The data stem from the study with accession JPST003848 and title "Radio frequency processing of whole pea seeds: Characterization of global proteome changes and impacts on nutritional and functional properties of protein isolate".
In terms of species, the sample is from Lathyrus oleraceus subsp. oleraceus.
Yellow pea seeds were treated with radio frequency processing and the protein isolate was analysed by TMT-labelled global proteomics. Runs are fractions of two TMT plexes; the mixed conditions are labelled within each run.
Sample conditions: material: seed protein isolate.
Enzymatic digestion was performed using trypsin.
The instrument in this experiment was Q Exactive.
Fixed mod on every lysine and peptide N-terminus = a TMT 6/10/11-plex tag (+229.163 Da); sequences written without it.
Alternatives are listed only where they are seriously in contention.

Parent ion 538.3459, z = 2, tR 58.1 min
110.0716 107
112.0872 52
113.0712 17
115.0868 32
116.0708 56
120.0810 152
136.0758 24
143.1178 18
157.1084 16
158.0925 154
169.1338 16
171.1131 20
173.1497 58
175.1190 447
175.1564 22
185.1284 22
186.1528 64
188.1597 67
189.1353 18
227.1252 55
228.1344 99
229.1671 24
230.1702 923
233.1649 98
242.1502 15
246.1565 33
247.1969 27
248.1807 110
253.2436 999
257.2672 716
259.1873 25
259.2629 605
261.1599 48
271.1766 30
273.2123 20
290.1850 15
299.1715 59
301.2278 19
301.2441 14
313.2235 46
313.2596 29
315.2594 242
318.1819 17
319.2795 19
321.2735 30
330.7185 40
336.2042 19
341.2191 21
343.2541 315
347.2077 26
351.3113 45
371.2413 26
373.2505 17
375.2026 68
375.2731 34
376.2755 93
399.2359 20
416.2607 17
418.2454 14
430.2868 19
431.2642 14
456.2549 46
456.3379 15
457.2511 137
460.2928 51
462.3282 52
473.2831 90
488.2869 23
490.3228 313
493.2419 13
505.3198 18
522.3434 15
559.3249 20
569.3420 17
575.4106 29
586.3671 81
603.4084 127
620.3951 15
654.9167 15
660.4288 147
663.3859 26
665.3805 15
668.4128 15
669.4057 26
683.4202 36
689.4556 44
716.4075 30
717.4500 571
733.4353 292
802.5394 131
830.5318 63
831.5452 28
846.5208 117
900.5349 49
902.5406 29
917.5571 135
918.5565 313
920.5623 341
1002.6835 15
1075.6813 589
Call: IFIGGLAR
Estimated probability: 0.99
Not ruled out: none close
PTMs: only the fixed ones
Molecular formula: C48[13C]4H87N12[15N]O11
Theoretical neutral mass: 1074.6753 Da
Matched intensity: 50%
Backbone bonds with an ion: 7 of 7
Protein: RRM domain-containing protein (KIW84_011376, A0A9D5BER9)
Location: 52-59
Explained peaks:
mz,ion
112.0872,imm R-NH3
120.0810,imm F
157.1084,y_1-H2O
158.0925,y_1-NH3
175.1190,y_1
228.1344,int. IGG
230.1702,whole tag
242.1502,int. GLA
246.1565,y_2
299.1715,int. GGLA
315.2594,a_1
318.1819,int. FIG
341.2191,int. IGGL
343.2541,b_1
375.2026,int. FIGG
399.2359,y_4-NH3
416.2607,y_4
456.2549,y_5-NH3
462.3282,a_2
473.2831,y_5
490.3228,b_2
569.3420,y_6-NH3
575.4106,a_3
586.3671,y_6
603.4084,b_3
660.4288,b_4
689.4556,a_5
716.4075,y_7-NH3
717.4500,b_5
733.4353,y_7
802.5394,a_6
830.5318,b_6
1075.6813,parent